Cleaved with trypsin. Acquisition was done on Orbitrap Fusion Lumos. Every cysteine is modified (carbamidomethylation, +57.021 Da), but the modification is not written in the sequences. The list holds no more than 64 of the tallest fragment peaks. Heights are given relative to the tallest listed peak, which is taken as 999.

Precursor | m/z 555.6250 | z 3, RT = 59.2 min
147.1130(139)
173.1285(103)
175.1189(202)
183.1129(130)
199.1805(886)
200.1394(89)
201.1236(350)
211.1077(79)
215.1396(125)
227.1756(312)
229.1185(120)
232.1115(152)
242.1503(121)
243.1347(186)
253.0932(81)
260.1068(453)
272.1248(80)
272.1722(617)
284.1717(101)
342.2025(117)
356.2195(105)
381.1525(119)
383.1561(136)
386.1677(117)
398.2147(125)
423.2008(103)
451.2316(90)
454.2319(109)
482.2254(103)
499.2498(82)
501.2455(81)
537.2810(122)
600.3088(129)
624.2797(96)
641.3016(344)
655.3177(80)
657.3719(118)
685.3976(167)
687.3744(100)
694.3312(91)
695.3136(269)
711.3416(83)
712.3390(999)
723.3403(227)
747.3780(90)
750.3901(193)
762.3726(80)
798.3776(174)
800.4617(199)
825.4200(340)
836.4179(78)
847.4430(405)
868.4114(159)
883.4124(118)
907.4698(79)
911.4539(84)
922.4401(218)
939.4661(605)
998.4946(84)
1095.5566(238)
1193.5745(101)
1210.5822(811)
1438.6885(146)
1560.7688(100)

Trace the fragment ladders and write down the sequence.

The precursor is at m/z 555.6250, its charge is 3+, and its neutral mass is 1663.853 Da.

With water plus a proton (19.018) as the starting point, the y ladder from the C-terminus reads:
y1 147.1130: +128.0952 = K
y2 284.1717: +137.0587 = H
y3 398.2147: +114.0430 = N
y5 641.3016: +243.0869 = a gap that may be D + Q, or E + N, or G + W (this step gives no order)
y6 712.3390: +71.0374 = A
y7 825.4200: +113.0810 = L/I
y8 939.4661: +114.0461 = N
y 1095.5566: +156.0905 = a gap that may be R, or G + V (this step gives no order)
y 1210.5822: +115.0256 = possibly D
y 1438.6885: +228.1063 = a gap that may be D + L/I, or E + V, or M + P (this step gives no order)
From the last y ion to the intact peptide (MH+): 226.17 = possibly L/I + L/I

b series, read from the N-terminus, starting from a proton (1.007):
b2 227.1756: +226.1683 = possibly L/I + L/I
b3 356.2195: +129.0439 = E

b 356.2195 plus y 1210.5822 differs from the neutral mass plus two protons by 99.07 = V

Putting the steps together: [226.1683]EV[115.0256][156.0905]NLA[243.0869]NHK. This is not a full sequence. Each L may be isoleucine.

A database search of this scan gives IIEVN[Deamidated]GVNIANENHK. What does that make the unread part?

- II: calculated 226.168, observed 226.1683
- N[Deamidated]: calculated 115.027, observed 115.0256
- GV: calculated 156.090, observed 156.0905
- NE: calculated 243.086, observed 243.0869
The peptide's calculated mass is 1663.853 Da.

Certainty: 99%
Peak identities: 147.1130 (y1) | 284.1717 (y2) | 398.2147 (y3) | 641.3016 (y5) | 712.3390 (y6) | 825.4200 (y7) | 939.4661 (y8) | 1095.5566 (y10) | 1210.5822 (y11) | 1438.6885 (y13) | 227.1756 (b2) | 356.2195 (b3) | 624.2797 (y5-NH3) | 694.3312 (y6-H2O) | 695.3136 (y6-NH3) | 922.4401 (y8-NH3) | 711.3416 (y13-NH3++) | 199.1805 (a2) | 201.1236 (int(EV-CO)) | 211.1077 (int(EV-H2O)) | 215.1396 (int(IE-CO)) | 229.1185 (int(EV)) | 243.1347 (int(IE)) | 272.1248 (int(VN[Deamidated]G)) | 342.2025 (int(IEV)) | 381.1525 (int(ENH)) | 386.1677 (int(N[Deamidated]GVN))